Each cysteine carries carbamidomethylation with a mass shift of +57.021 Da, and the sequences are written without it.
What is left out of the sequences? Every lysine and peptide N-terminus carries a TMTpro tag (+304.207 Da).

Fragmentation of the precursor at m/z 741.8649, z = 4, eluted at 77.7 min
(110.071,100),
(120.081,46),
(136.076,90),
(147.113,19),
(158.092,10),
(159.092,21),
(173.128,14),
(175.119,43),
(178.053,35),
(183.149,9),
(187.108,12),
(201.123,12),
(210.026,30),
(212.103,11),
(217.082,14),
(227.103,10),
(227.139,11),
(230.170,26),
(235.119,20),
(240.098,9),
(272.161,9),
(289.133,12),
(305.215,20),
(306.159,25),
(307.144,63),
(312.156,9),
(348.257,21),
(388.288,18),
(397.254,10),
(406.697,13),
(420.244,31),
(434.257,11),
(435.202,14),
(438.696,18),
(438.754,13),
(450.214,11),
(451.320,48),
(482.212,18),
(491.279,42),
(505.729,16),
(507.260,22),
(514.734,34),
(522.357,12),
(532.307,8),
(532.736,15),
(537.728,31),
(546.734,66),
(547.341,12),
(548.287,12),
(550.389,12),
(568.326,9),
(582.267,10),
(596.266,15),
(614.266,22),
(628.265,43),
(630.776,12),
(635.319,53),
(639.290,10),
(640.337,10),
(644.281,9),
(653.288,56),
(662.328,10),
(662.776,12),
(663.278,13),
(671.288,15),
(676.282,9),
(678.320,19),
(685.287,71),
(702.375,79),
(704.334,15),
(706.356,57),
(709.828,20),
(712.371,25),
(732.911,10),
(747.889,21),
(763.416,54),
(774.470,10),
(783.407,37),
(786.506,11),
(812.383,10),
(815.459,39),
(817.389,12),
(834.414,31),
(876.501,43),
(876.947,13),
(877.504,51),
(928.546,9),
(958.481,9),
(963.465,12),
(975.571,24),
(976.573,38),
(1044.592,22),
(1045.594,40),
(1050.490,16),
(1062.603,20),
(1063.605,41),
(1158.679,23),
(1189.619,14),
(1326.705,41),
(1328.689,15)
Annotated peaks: 175.119 -> y1 +R; 306.159 -> y2 +M; 435.202 -> y3 +E; 548.287 -> y4 +I; 635.319 -> y5 +S; 706.356 -> y6 +A; 834.414 -> y7 +Q; 963.465 -> y8 +E; 1050.490 -> y9 +S; 420.244 -> b1 +D; 491.279 -> b2 +A; 702.375 -> b4 +PN; 815.459 -> b5 +L; 928.546 -> b6 +I; 1189.619 -> b8 +CT; 712.371 -> b10^2+ +PH; 747.889 -> b11^2+ +A; 783.407 -> b12^2+ +A; 158.092 -> y1-17; 289.133 -> y2-17; 817.389 -> y7-17; 272.161 -> int ASI; 110.071 -> H immonium; 136.076 -> Y immonium; 159.092 -> W immonium; 305.215 -> cleaved tag
Putative peptide: DAPNLICTPHAAWYSEQASIEMR
Est. probability: 0.99
Runners-up: none
PTMs: only the fixed ones
Mass error: +2.5 ppm
Protein: C-terminal-binding protein 1 (Ctbp1, O88712)
Measured neutral mass: 2963.430 Da
Order taken from the database: P3-N4, C7-T8, P9-H10, W13-Y14

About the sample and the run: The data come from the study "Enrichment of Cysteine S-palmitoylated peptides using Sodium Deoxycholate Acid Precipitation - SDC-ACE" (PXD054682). Organisms in this study: Acyrthosiphon pisum and Mus musculus. Sample conditions: material: tissue membrane protein fraction (pooled TMT mix of six tissues); tmt channels: kidney, heart, brain, liver, brown adipose tissue, white adipose tissue (2 replicates each), tissue mixture; extract: SDC-ACE enriched de-palmitoylated peptides; method: TMTpro labelling, high pH RP fractionation, Orbitrap Exploris 480, HCD; fraction: high pH fraction 04. Digestion was done with trypsin. Fragment ions were generated by HCD.